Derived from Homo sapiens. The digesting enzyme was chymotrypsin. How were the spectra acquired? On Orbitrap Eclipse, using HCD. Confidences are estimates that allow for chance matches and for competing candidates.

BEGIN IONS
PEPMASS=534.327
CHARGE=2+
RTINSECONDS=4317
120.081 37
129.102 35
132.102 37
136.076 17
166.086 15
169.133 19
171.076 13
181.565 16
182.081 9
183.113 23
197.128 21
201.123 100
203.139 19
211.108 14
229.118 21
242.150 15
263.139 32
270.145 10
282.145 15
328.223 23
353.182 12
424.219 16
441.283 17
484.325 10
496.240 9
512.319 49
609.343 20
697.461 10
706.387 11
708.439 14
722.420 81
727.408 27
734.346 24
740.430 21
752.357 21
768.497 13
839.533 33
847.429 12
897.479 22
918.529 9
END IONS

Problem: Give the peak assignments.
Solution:
- y1+ +L, 132.102
- y3+ +PV, 328.223
- y7+, 697.461
- y8+ +A, 768.497
- y9+ +A, 839.533
- b2+ +EV, 229.118
- b8+, 740.430
- b2-H2O+, 211.108
- b3-H2O+, 282.145
- b4-H2O+, 353.182
- b5-H2O+, 424.219
- b8-H2O+, 722.420
- a2+, 201.123
- internal-PV-CO, 169.133
- internal-PV, 197.128
- internal-VAA, 242.150

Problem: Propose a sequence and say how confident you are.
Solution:
1) EVAAAKGLPVL, probability 0.99

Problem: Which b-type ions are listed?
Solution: b2 and b8.

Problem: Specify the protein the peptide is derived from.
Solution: 1-acyl-sn-glycerol-3-phosphate acyltransferase gamma (AGPAT3, Q9NRZ7), residues 190 to 200.